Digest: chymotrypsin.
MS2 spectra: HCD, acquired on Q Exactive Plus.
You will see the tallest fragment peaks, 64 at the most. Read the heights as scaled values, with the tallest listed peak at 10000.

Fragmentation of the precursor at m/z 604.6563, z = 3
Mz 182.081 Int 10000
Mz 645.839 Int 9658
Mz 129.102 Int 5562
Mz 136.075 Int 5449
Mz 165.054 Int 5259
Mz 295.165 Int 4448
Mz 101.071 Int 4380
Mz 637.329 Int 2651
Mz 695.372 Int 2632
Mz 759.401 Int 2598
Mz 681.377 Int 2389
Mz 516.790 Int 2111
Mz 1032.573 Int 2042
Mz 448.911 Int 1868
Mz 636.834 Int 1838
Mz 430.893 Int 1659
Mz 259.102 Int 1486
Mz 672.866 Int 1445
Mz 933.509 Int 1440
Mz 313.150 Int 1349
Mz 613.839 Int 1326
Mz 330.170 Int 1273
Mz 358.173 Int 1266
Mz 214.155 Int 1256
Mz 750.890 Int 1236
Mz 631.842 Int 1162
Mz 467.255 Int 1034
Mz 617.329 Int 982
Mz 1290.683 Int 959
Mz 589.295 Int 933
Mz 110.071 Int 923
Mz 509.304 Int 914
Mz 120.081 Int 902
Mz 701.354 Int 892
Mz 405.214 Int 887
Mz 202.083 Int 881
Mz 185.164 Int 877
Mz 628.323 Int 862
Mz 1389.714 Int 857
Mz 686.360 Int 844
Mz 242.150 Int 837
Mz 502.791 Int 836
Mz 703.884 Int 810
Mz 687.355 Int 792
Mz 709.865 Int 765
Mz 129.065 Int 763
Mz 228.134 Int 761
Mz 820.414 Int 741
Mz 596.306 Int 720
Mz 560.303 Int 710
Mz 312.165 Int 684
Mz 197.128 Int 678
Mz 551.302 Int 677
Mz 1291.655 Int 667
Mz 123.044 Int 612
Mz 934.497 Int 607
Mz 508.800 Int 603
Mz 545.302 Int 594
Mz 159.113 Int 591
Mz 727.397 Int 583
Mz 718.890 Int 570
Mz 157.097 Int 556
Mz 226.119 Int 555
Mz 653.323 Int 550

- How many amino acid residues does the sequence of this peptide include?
  The peptide is 16 residues long.

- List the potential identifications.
  - KSKIM[Oxidation]SELVSNGVQIY, probability 99%

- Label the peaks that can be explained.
  182.08: y1
645.84: b12++
129.10: GV-CO internal
136.08: imm Y
295.17: y2
101.07: imm Q
637.33: b12-NH3++
695.37: b13++
759.40: b14++
516.79: b9++
1032.57: b9
636.83: b12-H2O++
259.10: SNG internal
933.51: b8
358.17: VSNG internal
214.16: QI-CO internal
750.89: b14-NH3++
467.26: b8++
617.33: b11++
1290.68: b12
405.21: y3-H2O
202.08: SN internal
686.36: b13-H2O++
242.15: QI internal
228.13: VQ internal
820.41: b7
560.30: b10++
551.30: b10-H2O++
1291.66: y12-CH4SO
157.10: GV internal

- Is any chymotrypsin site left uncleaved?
  Count: 1. Location: after L8.

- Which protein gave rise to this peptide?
  Septin-11 (SEPTIN11, Q9NVA2), residues 197 to 212.

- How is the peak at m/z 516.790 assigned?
  The signal at m/z 516.790 corresponds to b9++, namely the first 9 residues (KSKIMSELV), charge 2+.

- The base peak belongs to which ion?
  m/z 182.081 = y1; the last residue (Y), charge 1+.